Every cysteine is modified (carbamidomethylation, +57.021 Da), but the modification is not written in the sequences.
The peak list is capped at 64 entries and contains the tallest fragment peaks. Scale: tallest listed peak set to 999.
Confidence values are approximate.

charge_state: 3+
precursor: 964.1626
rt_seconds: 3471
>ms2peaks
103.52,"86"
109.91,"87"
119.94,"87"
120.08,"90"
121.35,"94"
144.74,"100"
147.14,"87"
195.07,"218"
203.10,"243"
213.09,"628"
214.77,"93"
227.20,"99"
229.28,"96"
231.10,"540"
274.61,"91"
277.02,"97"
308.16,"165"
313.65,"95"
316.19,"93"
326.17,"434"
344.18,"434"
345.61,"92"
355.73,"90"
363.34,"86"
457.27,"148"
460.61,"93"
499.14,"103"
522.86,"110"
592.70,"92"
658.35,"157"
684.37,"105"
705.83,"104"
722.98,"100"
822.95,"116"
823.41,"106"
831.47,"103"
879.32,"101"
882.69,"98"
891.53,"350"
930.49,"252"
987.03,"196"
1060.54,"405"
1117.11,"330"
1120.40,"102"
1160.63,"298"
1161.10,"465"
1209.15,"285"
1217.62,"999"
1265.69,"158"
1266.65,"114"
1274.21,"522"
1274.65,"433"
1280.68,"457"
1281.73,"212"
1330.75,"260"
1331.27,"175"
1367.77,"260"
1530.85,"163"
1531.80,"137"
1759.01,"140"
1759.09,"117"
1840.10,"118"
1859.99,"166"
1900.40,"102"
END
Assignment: (ac)-STLINSLFLTDLYSPEYPGPSHRIK - fairly high, 90%
Elemental formula: C133H204N32O40
Theoretical neutral mass: 2889.4913 Da
Protein: Septin-7 (SEPTIN7, Q16181)
Location: 64-88
Organism: Homo sapiens
Order taken from the database: S1-T2, N5-S6, L9-Y13, P15-K25
Peak annotations:
120.08	imm F
203.10	a2
213.09	b2-H2O
231.10	b2
316.19	a3
326.17	b3-H2O
344.18	b3
457.27	b4
658.35	b6
684.37	y12++
987.03	y17++
1060.54	y18++
1217.62	y21++
1280.68	y11

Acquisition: The sample analysed here came from Homo sapiens. The protease used was trypsin. The method of fragmentation was HCD.